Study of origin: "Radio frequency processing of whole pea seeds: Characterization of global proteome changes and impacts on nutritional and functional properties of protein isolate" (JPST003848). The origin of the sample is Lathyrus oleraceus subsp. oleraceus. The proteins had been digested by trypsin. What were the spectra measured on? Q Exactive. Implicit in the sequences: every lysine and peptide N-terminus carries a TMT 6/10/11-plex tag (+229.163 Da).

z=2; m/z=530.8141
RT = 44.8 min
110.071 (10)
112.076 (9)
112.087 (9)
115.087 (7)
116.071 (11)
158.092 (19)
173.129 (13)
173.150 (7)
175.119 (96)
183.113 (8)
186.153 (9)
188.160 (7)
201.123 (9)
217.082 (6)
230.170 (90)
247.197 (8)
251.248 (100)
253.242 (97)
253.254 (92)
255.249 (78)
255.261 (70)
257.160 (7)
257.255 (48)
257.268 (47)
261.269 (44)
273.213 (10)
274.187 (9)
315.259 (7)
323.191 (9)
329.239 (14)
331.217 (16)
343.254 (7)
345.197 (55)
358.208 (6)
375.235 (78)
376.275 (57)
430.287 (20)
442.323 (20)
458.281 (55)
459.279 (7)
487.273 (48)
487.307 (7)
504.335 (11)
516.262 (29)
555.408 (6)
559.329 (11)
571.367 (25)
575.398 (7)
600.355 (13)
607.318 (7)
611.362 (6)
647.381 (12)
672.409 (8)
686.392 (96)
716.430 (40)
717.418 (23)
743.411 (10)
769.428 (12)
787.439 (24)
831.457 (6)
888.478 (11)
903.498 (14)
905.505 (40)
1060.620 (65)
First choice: DLIDTVR 0.50 or DLLDTVR 0.50
I/L variants: identical fragment masses.
Labelled peaks under the best match: 112.09 [imm(R-NH3)], 158.09 [y1-NH3], 175.12 [y1], 230.17 [cleaved tag], 257.16 [y2-NH3], 274.19 [y2], 345.20 [b1], 358.21 [y3-NH3], 375.24 [y3], 430.29 [a2], 458.28 [b2], 571.37 [b3], 686.39 [b4], 716.43 [y6], 769.43 [b5-H2O], 787.44 [b5], 1060.62 [parent]